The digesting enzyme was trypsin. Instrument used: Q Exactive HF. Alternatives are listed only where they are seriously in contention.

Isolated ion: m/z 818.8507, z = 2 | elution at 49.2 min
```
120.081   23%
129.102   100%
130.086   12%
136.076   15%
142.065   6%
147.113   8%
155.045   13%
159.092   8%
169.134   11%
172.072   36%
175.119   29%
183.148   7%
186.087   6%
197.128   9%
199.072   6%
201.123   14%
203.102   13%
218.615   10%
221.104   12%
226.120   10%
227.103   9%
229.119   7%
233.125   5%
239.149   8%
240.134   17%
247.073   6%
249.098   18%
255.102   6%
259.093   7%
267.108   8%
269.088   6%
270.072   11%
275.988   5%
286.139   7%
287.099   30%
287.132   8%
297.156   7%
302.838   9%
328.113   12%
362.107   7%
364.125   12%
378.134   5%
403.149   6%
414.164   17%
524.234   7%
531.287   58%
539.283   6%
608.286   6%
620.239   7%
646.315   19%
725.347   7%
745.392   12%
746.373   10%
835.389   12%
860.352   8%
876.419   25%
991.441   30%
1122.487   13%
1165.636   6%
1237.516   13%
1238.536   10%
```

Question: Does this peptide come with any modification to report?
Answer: No.

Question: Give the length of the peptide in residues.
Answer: Peptide length = 15 residues.

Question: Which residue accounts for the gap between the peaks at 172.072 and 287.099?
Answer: The match is aspartate (D): gap 115.027, residue mass 115.027.

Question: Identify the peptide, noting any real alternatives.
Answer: NGDLDMDMVDAGVER
Certainty: almost certain
Competing matches: -

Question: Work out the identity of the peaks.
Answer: 155.045 b2-NH3 | 172.072 b2 | 175.119 y1 | 269.088 b3-H2O | 270.072 b3-NH3 | 286.139 internal GDL | 287.099 b3 | 287.132 y2-NH3 | 531.287 y5 | 646.315 y6 | 745.392 y7 | 876.419 y8 | 991.441 y9 | 1122.487 y10 | 1237.516 y11

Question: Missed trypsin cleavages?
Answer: No missed sites.